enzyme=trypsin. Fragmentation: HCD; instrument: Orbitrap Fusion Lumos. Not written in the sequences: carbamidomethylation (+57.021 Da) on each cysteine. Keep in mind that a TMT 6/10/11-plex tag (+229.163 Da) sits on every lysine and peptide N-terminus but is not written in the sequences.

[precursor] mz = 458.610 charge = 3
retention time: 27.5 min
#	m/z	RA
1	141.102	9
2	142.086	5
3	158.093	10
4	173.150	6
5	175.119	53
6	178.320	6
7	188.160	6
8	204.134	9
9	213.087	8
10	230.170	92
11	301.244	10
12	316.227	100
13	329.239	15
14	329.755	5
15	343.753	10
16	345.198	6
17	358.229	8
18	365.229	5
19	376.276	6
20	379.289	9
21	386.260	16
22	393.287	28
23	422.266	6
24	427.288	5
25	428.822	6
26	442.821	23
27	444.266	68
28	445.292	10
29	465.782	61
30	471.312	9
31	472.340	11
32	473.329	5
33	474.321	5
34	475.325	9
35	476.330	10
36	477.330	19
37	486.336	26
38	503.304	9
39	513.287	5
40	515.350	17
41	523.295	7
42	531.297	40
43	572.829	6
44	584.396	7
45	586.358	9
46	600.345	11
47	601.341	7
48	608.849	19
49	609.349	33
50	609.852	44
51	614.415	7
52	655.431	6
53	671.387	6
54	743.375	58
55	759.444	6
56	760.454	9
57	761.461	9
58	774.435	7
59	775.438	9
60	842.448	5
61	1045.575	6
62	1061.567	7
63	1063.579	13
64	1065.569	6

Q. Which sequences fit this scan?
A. VDSPDVKR (99%)

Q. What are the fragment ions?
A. {"158.09": "y1-NH3", "175.12": "y1", "213.09": "PD internal", "230.17": "whole tag", "301.24": "a1", "316.23": "y3++", "329.24": "b1", "365.23": "y4-NH3++", "422.27": "y5++", "444.27": "b2", "465.78": "y6++", "503.30": "a3", "513.29": "b3-H2O", "515.35": "y2-NH3", "523.30": "y7++", "531.30": "b3", "614.42": "y3-NH3", "743.38": "b5", "842.45": "b6", "1045.58": "y7"}

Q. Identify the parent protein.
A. Hepatoma-derived growth factor-related protein 2 (HDGFL2, Q7Z4V5), residues 488 to 495.